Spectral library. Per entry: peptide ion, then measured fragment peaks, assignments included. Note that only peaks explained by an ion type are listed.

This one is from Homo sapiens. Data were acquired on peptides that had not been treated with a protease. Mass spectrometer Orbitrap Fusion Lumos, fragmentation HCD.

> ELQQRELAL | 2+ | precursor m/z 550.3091
(132.102,741)(y1) (203.139,550)(y2) (215.139,766)(a2) (225.123,193)(b2-H2O) (243.134,274)(b2) (353.182,355)(b3-H2O)
(383.695,240)(b6-H2O++) (420.241,201)(y7-H2O++) (601.368,350)(y5) (637.343,208)(b5-H2O) (655.352,170)(b5) (729.426,660)(y6)
(766.385,937)(b6-H2O) (784.394,494)(b6) (840.461,210)(y7-NH3) (857.485,999)(y7) (869.483,263)(a7) (879.470,773)(b7-H2O)
(897.479,740)(b7) (950.505,544)(b8-H2O) (968.516,493)(b8)
Conf.: 99%

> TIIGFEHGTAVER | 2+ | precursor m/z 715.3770
(110.071,36)(imm(H)) (120.081,79)(imm(F)) (175.119,123)(y1) (187.144,671)(a2) (215.139,442)(b2) (229.118,27)(int. VE)
(304.162,37)(y2) (318.182,29)(int. IGF) (328.223,40)(b3) (385.201,176)(y7++) (385.244,76)(b4) (440.718,31)(y8-H2O++)
(447.223,48)(int. IGFE) (449.723,45)(y8++) (471.201,32)(int. GFEH) (474.265,50)(y4) (523.258,109)(y9++) (542.763,29)(y10-H2O++)
(551.767,424)(y10++) (575.317,51)(y5) (599.306,62)(y11-H2O++) (608.310,999)(y11++) (632.337,416)(y6) (643.345,27)(b6-H2O)
(664.854,50)(y12++) (706.371,75)(p-H2O++) (769.395,523)(y7) (798.415,43)(b7) (880.427,45)(y8-H2O) (898.438,407)(y8)
(1027.514,27)(b10) (1045.506,238)(y9) (1084.515,34)(y10-H2O) (1085.498,49)(y10-NH3) (1102.528,914)(y10) (1126.589,28)(b11)
(1197.592,22)(y11-H2O) (1215.611,653)(y11) (1255.631,40)(b12)
Conf.: 99%

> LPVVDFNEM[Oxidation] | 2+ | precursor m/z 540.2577
(120.081,248)(imm(F)) (166.053,999)(y1) (183.149,200)(a2) (211.144,276)(b2) (277.085,583)(y2-H2O) (295.096,139)(y2)
(296.197,241)(int. PVV) (310.212,297)(b3) (381.286,126)(a4) (409.281,187)(b4) (411.223,316)(int. PVVD) (524.308,392)(b5)
(558.292,135)(int. PVVDF) (643.382,126)(a6) (671.377,166)(b6) (706.305,109)(y6-CH4SO) (785.420,230)(b7) (897.436,126)(b8-NH3)
(914.462,206)(b8)
Conf.: 99%

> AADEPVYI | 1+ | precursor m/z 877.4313
(115.086,79)(a2) (136.076,251)(imm(Y)) (143.081,139)(b2) (258.108,629)(b3) (295.165,999)(y2) (298.103,56)(int. ADE-H2O)
(316.113,118)(int. ADE) (324.119,147)(int. DEP-H2O) (342.129,567)(int. DEP) (359.156,162)(a4) (360.192,618)(int. PVY) (369.140,144)(b4-H2O)
(387.151,395)(b4) (394.233,65)(y3) (413.166,100)(int. ADEP) (441.197,334)(int. DEPV) (456.209,53)(a5) (466.194,50)(b5-H2O)
(473.275,46)(y4-H2O) (484.204,300)(b5) (491.286,740)(y4) (555.279,119)(a6) (583.272,209)(b6)
Conf.: 99%

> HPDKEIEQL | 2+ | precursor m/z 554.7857
(110.071,999)(imm(H)) (132.102,173)(y1) (235.119,380)(b2) (242.150,343)(y2-H2O) (243.134,417)(y2-NH3) (260.161,213)(y2)
(332.136,170)(b3-H2O) (341.182,74)(int. PDK) (371.193,68)(y3-H2O) (470.225,152)(int. PDKE) (477.743,77)(y8-NH3++) (480.231,141)(b8-H2O++)
(480.726,168)(b8-NH3++) (486.256,223)(y8++) (489.238,279)(b8++) (545.781,275)(p-H2O++) (546.273,340)(p-NH3++) (583.309,209)(int. PDKEI)
(589.272,193)(b5-H2O) (607.284,86)(b5) (692.373,79)(a6) (702.357,136)(b6-H2O) (712.352,244)(int. PDKEIE) (720.369,228)(b6)
(831.401,467)(b7-H2O) (849.410,384)(b7) (874.452,129)(y7) (953.492,84)(y8-H2O) (954.480,207)(y8-NH3) (971.505,790)(y8)
(977.468,67)(b8)
Conf.: 99%